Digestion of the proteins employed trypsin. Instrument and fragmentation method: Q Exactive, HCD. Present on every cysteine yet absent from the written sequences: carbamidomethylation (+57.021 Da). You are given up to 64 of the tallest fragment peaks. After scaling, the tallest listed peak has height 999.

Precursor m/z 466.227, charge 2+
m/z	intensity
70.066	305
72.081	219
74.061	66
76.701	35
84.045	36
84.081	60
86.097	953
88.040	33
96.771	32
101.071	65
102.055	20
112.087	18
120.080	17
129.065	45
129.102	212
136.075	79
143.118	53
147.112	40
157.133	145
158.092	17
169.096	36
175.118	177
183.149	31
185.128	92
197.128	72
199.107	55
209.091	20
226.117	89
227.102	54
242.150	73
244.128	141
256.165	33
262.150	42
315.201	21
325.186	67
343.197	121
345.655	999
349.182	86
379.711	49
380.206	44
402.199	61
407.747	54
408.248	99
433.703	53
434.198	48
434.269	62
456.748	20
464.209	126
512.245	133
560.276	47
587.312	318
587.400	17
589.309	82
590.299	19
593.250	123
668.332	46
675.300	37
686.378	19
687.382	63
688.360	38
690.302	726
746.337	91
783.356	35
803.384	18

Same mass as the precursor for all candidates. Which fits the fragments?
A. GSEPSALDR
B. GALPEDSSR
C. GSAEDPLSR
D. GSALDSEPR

B; GALPEDSSR. b and y ion matches: 1 for A, 11 for B, 3 for C and 1 for D.

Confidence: very high, 99%
Assignments: P immonium 70.066; E-H2O immonium 84.045; L/I immonium 86.097; D immonium 88.040; a2 101.071; E immonium 102.055; R-NH3 immonium 112.087; b2 129.065; internal AL-CO 157.133; y1-NH3 158.092; y1 175.118; internal AL 185.128; internal PE-CO 199.107; internal PE-H2O 209.091; internal PE 227.102; b3 242.150; y2 262.150; y6²⁺ 345.655; y3 349.182; y7²⁺ 402.199; y4 464.209; y5 593.250; y6 690.302; y7 803.384